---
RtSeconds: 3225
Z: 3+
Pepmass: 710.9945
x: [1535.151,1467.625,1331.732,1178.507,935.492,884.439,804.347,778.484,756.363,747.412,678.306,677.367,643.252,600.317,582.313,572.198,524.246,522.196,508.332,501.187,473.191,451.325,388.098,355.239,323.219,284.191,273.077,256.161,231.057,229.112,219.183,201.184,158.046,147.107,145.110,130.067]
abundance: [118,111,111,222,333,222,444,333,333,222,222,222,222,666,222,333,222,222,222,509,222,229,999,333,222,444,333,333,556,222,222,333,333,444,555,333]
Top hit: [Acetyl]-DDDIAALVVDNGSGM[Oxidation]C[Methylthio]K[iTRAQ8plex]
Probability: 90%
Molecular formula: C79[13C]7H143N22[15N]O33S3; Monoisotopic mass: 2129.9586 Da; Matched intensity: 33%; Protein's organism: Homo sapiens; Observed mass: 2129.962 Da
Peaks accounted for:
- b1, 158.046
- b2, 273.077
- int(AALV), 355.239
- b3, 388.098
- y1, 451.325
- a4, 473.191
- b4, 501.187
- y2, 600.317
- b6, 643.252

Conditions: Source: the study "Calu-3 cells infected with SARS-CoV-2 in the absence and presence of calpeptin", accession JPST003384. Biological source: Homo sapiens. The sample: strain: Calu-3; material: cells. Cleaved with trypsin. Tandem mass spectra were obtained on TripleTOF 5600.